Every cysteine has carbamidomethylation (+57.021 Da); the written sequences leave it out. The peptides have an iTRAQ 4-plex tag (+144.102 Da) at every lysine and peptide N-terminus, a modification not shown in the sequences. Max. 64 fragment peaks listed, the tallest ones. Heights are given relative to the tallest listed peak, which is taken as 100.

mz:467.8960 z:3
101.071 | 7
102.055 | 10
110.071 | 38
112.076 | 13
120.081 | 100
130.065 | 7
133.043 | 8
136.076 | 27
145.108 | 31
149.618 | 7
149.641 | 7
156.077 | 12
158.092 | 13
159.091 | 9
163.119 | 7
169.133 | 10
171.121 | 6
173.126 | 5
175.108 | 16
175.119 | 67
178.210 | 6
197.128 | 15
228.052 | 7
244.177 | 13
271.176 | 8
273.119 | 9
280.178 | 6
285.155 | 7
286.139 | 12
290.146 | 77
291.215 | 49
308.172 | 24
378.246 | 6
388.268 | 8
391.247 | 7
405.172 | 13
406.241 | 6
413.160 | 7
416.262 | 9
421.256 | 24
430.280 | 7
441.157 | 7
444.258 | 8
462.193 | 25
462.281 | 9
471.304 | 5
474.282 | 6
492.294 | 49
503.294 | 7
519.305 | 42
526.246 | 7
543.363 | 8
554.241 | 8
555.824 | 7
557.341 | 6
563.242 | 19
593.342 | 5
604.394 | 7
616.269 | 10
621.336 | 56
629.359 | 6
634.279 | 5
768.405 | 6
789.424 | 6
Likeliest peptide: YLAEFATGN[Deamidated]DR (99%)
PTMs: deamidation on N9
Monoisotopic mass: 1400.6694 Da
Precursor error: -2.3 ppm
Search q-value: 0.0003
From protein: 14-3-3 protein epsilon (Ywhae, P62259)
Position in protein: 131-141
Taxon: Mus musculus
Assignments: 102.055 [Imm-E] | 120.081 [Imm-F] | 136.076 [Imm-Y] | 145.108 [intact tag] | 158.092 [y1-NH3] | 175.119 [y1] | 273.119 [y2-NH3] | 280.178 [a1] | 290.146 [y2] | 308.172 [b1] | 405.172 [y3] | 421.256 [b2] | 462.193 [y4] | 474.282 [b3-H2O] | 492.294 [b3] | 563.242 [y5] | 593.342 [a4] | 616.269 [y6-H2O] | 621.336 [b4] | 634.279 [y6] | 768.405 [b5]

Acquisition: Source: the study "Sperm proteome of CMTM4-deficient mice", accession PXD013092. Sample origin: Mus musculus. Conditions of this sample: material: sperm; itraq mix: Cmtm4 knockout and wild type. Digest: trypsin. Instrument used: Q Exactive.